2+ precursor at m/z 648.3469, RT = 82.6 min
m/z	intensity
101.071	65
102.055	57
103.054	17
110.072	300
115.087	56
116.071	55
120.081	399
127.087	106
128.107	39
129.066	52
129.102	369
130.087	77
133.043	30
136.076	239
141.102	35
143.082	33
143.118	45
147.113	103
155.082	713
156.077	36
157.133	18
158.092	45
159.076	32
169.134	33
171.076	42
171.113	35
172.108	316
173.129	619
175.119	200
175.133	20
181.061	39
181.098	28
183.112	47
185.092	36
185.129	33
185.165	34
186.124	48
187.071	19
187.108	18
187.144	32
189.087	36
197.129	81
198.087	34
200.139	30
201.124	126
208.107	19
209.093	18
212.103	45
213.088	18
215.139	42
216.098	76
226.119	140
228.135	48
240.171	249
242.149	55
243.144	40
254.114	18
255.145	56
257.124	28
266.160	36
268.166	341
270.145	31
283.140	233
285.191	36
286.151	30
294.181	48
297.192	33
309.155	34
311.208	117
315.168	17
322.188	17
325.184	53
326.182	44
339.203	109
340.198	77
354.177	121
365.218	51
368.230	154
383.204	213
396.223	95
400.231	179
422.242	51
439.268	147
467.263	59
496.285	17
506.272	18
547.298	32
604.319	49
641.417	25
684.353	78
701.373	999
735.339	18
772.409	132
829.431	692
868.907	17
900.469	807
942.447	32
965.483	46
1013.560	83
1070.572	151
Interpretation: GAPGIAGAPGFPGAR
Assignment confidence: confident
Modified residues: none
Theoretical neutral mass: 1294.6782 Da
Precursor error: +0.8 ppm
Intensity explained: 59%
Bond coverage: 11 of 14
From protein: Collagen alpha-1(I) chain (COL1A1, P02452)
Protein positions: 401-415
Protein's organism: Homo sapiens
Peak labels: 701.37 is y7 | 900.47 is y10 | 155.08 is int(PG) | 829.43 is y9 | 120.08 is immonium F | 268.17 is int(PGI) | 283.14 is b4 | 383.20 is y4-17 | 175.12 is y1 | 400.23 is y4 | 368.23 is a5 | 1070.57 is y12 | 439.27 is a6 | 226.12 is b3 | 772.41 is y8 | 339.20 is int(APGI) | 127.09 is int(PG-28) | 396.22 is b5 | 1013.56 is y11 | 684.35 is y7-17 | 101.07 is a2 | 467.26 is b6 | 255.15 is a4 | 242.15 is int(GIA) | 129.07 is b2 | 604.32 is y6 | 143.12 is int(GI-28) | 158.09 is y1-17 | 171.11 is int(GI) | 185.13 is int(IA) | 547.30 is y5 | 286.15 is y3-17 | 208.11 is b3-18 | 506.27 is b7-18 | 157.13 is int(IA-28)

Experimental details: The sample analysed here came from Homo sapiens. Sample conditions: material: primary fibroblasts; treatment: untreated control; extract: nuclear protein fraction; method: LC-MS/MS Q Exactive, data-dependent, label-free. Fragment ions were generated by HCD.